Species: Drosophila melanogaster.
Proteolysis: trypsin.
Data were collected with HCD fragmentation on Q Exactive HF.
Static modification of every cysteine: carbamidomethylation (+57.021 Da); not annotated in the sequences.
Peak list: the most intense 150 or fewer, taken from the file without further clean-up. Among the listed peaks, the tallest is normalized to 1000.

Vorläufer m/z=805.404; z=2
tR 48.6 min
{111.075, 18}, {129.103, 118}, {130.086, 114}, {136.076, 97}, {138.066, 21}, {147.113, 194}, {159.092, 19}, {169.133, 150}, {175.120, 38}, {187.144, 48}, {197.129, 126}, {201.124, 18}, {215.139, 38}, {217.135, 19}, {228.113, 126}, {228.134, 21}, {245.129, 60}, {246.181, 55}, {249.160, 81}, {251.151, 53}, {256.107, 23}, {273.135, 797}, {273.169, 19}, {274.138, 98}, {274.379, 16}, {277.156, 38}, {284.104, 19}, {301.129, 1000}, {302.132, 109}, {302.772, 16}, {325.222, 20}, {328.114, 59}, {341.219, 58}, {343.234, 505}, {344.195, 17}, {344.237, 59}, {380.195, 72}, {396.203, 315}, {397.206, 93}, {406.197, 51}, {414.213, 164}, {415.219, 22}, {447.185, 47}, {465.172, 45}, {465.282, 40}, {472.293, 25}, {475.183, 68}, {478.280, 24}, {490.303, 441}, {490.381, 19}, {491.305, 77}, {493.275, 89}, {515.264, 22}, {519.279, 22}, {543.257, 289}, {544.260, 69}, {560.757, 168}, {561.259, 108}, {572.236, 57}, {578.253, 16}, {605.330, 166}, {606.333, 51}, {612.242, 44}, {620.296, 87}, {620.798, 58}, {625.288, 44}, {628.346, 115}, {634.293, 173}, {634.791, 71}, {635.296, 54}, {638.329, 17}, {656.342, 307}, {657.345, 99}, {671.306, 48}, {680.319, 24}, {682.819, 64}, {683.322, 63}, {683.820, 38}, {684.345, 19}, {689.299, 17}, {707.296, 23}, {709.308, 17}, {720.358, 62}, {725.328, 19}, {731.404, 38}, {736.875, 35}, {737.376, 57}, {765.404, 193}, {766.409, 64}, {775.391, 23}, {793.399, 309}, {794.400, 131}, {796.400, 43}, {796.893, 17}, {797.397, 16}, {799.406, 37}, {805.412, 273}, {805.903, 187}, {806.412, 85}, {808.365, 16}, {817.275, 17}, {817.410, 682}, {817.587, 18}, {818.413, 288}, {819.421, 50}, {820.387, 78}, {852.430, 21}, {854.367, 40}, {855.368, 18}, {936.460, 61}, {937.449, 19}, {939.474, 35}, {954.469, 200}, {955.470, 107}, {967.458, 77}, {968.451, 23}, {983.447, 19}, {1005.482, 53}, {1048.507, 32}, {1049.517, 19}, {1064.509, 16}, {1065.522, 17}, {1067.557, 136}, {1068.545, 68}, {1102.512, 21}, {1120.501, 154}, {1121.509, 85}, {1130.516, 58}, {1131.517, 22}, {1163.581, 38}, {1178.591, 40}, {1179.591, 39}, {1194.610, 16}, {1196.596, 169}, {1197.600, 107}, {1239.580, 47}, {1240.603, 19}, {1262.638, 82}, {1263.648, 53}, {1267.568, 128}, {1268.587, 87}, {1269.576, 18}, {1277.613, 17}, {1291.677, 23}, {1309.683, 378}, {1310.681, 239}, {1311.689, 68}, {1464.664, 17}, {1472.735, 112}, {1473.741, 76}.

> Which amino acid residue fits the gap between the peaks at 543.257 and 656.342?
Difference 113.085, in line with leucine or isoleucine (L/I) (residue mass 113.084).

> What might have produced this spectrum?
HYIELHPDDFPVK (0.99)

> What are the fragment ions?
301.13 b2; 273.14 a2; 817.41 y7; 343.23 y3; 490.30 y4; 1309.68 y11; 396.20 b3-H2O; 793.40 b6; 656.34 b5; 543.26 b4; 818.41 y7 isotope; 1310.68 y11 isotope; 954.47 y8; 147.11 y1; 765.40 a6; 634.29 b10 2+; 1196.60 y10; 560.76 b9 2+; 605.33 y5; 414.21 b3; 1120.50 b9; 169.13 int PV-CO; 1067.56 y9; 794.40 b6 isotope; 1267.57 b10; 197.13 int PV; 129.10 y1-H2O; 628.35 a5; 130.09 y1-NH3; 1472.74 y12; 302.13 b2 isotope; 561.26 b9 2+ isotope; 955.47 y8 isotope; 1197.60 y10 isotope; 657.35 b5 isotope; 274.14 a2 isotope; 136.08 Y immonium; 397.21 b3-H2O isotope; 493.28 int IELH; 1121.51 b9 isotope; 249.16 int YI-CO; 491.31 y4 isotope; 1473.74 y12 isotope; 380.20 int ELH; 634.79 b10 2+ isotope; 544.26 b4 isotope; 1311.69 y11 2nd isotope; 475.18 int PDDF; 766.41 a6 isotope; 682.82 b11 2+; 683.32 b11 2+ isotope; 720.36 y6; 936.46 y8-H2O; 245.13 int FP; 344.24 y3 isotope; 328.11 int PDD; 737.38 y12 2+ isotope; 572.24 int PDDFP; 246.18 y2; 635.30 b10 2+ 2nd isotope; 1005.48 b8; 251.15 int LH; 606.33 y5 isotope; 406.20 int YIE; 819.42 y7 2nd isotope; 671.31 int PDDFPV; 1239.58 a10; 465.17 int HPDD; 625.29 b10-H2O 2+; 796.40 precursor-H2O 2+; 1178.59 y10-H2O; 1179.59 y10-H2O isotope; 277.16 int YI; 683.82 b11 2+ 2nd isotope; 799.41 y7-H2O; 736.88 y12 2+; 472.29 y4-H2O; 1291.68 y11-H2O; 775.39 b6-H2O; 415.22 b3 isotope; 515.26 a4; 519.28 int YIEL; 325.22 y3-H2O; 937.45 y8-NH3; 217.14 int FP-CO; 344.20 int FPV; 638.33 b5-H2O

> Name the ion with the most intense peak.
m/z 301.129, ion b2, the first 2 residues (HY), charge 1+.

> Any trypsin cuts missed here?
Missed cleavages: none.

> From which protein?
NADH dehydrogenase [ubiquinone] 1 subunit C2 (ND-B14.5B, Q9VQM2), residues 88 to 100.

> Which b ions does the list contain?
b2, b3, b4, b5, b6, b8, b9, b10 and b11.